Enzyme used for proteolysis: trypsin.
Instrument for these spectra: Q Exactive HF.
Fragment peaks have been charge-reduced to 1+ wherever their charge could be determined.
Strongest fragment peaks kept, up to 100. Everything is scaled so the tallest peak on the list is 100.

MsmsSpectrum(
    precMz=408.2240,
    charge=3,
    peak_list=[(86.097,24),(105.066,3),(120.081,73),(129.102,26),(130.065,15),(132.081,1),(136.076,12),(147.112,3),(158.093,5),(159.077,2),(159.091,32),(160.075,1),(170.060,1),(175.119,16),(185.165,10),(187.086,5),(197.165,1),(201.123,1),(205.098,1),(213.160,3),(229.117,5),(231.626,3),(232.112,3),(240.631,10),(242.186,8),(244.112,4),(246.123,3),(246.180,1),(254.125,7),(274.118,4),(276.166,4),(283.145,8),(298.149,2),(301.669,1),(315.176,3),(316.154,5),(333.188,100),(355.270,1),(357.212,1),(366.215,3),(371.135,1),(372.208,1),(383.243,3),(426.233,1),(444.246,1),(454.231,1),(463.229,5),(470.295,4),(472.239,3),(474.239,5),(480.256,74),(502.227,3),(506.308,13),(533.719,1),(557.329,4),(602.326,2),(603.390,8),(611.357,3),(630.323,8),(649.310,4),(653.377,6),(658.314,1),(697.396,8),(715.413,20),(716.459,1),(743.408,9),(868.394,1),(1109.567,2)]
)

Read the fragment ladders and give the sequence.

With m/z 408.2240 and charge 3+, the precursor has a neutral mass of 1221.650 Da.

y fragments, read from the C-terminus, starting with one water and one proton (19.018):
y1 175.119: +156.101 = R
y2 276.166: +101.047 = T
y3 333.188: +57.022 = G
y4 480.256: +147.068 = F
y? 868.394: +388.138 = a gap of unknown composition
y? 1109.567: +241.173 = a gap, perhaps K + L/I
Taking the last y ion from MH+ leaves 113.09 = L/I

The b series goes from the N-terminus, and its starting value is a proton (1.007):
b2 242.186: +241.179 = a gap, perhaps K + L/I
b3 355.270: +113.084 = L/I
b4 470.295: +115.025 = D
b5 557.329: +87.034 = S
b6 743.408: +186.079 = W

Given the precursor mass, the b ion at 242.186 and the y ion at 1109.567 break bonds that are 128.09 apart: K

The peptide that matches is LKIDSWFGTR, with a calculated mass of 1221.651 Da. These steps cannot tell L from I.

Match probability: 99%
Fragment ions:
mz,ion
175.119,y1
276.166,y2
333.188,y3
480.256,y4
240.631,y4^2
868.394,y7
1109.567,y9
242.186,b2
355.270,b3
470.295,b4
557.329,b5
743.408,b6
372.208,b6^2
158.093,y1-NH3
315.176,y3-H2O
463.229,y4-NH3
231.626,y4-H2O^2
649.310,y5-NH3
715.413,a6
159.077,GT internal
201.123,ID-CO internal
205.098,FG internal
229.117,ID internal
246.123,SW-CO internal
274.118,SW internal
357.212,KID internal
444.246,KIDS internal
502.227,IDSW internal
86.097,immonium L/I
120.081,immonium F
159.091,immonium W